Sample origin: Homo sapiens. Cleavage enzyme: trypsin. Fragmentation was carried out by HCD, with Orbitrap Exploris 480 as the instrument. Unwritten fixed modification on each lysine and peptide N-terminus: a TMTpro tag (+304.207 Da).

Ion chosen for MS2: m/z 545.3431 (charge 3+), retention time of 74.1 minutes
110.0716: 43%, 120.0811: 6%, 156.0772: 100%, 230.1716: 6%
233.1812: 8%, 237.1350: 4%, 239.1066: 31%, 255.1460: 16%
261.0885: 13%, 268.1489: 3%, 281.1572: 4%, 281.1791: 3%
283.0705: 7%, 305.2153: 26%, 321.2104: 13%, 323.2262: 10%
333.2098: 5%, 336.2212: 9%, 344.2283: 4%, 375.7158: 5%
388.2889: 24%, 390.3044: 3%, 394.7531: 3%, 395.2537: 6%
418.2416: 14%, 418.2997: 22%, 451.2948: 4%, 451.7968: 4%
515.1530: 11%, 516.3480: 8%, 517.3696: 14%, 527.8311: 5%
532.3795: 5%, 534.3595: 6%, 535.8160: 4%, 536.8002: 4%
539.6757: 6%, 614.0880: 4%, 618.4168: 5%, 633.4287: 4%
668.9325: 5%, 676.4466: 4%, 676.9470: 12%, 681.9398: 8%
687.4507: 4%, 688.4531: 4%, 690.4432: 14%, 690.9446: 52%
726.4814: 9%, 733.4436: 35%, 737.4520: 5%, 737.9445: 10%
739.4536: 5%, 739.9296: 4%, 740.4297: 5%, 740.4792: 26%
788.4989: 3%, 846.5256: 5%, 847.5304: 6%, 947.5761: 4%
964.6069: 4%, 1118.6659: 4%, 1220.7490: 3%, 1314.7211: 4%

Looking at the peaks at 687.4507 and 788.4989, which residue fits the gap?
For a gap of 101.0482, the match is threonine (T), with residue mass 101.0477.

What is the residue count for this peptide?
A total of 9 residues.

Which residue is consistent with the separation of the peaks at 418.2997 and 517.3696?
The gap is 99.0699, which matches valine (V), residue mass 99.0684.

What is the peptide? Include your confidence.
LVTDLTKVH, 99%

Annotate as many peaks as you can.
110.0716 imm(H); 156.0772 y1; 237.1350 y2-H2O; 255.1460 y2; 305.2153 intact tag; 344.2283 y3²⁺; 390.3044 a1; 394.7531 y4²⁺; 418.2997 b1; 451.2948 y5²⁺; 451.7968 y5²⁺ M+1; 516.3480 internal-TK-H2O; 517.3696 b2; 532.3795 internal-KV; 534.3595 internal-TK; 618.4168 b3; 633.4287 internal-TKV; 687.4507 y3; 690.4432 b7²⁺; 733.4436 b4; 788.4989 y4; 846.5256 b5; 947.5761 b6

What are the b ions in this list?
b1, b2, b3, b4, b5, b6 and b7.

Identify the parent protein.
Albumin (ALB, P02768), residues 258 to 266 (other genes whose proteins hold it: 1).

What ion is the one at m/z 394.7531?
m/z 394.7531 corresponds to y4²⁺, i.e. the last 4 residues (TKVH), charge 2+.